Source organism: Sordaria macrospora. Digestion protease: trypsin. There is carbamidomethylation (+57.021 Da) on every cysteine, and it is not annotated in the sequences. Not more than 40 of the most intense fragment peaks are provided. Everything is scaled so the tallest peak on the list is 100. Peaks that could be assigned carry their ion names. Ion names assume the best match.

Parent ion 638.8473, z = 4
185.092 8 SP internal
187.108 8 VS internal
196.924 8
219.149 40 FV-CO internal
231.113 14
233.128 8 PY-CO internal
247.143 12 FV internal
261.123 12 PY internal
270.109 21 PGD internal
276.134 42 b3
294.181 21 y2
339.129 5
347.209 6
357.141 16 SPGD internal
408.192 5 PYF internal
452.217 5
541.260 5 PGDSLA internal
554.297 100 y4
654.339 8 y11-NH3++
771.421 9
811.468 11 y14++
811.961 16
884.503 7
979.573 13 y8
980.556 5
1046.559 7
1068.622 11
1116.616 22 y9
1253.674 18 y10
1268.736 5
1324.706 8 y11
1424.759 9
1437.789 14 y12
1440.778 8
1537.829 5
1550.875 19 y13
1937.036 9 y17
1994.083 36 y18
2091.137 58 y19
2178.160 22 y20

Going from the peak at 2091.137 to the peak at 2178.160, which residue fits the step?
They sit 87.023 apart, and that matches serine (S) (residue mass 87.032).

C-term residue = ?
Lysine, i.e. K.

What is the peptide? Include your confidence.
GAFVSPGDSLAIIAHHAQLIPYFK
Confidence: 0.99